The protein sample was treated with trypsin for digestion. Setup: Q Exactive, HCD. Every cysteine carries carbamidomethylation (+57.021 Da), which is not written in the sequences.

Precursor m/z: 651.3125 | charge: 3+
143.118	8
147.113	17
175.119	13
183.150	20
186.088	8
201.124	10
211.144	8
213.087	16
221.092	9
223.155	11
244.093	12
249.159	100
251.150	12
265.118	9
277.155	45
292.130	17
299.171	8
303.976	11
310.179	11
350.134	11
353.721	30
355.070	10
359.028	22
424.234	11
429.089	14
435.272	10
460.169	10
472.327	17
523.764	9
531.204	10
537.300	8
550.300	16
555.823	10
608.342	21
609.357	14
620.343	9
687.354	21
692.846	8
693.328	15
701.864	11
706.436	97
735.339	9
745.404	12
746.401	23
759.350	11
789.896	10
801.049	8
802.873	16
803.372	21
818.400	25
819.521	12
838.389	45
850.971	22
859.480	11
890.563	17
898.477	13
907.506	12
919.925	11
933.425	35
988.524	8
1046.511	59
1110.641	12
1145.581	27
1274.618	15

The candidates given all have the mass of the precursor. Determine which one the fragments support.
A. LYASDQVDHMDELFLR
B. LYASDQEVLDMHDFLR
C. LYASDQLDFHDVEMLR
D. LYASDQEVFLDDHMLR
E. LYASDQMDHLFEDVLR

Choice B, LYASDQEVLDMHDFLR. Count the b and y ions that match: 8 for A, 15 for B, 9 for C, 10 for D and 7 for E.

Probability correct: 99%
Explained peaks: {"175.119": "y1", "435.272": "y3", "550.300": "y4", "687.354": "y5", "818.400": "y6", "933.425": "y7", "1046.511": "y8", "523.764": "y8++", "1145.581": "y9", "1274.618": "y10", "759.350": "y12++", "802.873": "y13++", "838.389": "y14++", "919.925": "y15++", "277.155": "b2", "692.846": "y11-H2O++", "693.328": "y11-NH3++", "249.159": "a2", "244.093": "internal DQ", "460.169": "internal SDQE", "531.204": "internal MHDF", "803.372": "y13++ iso1"}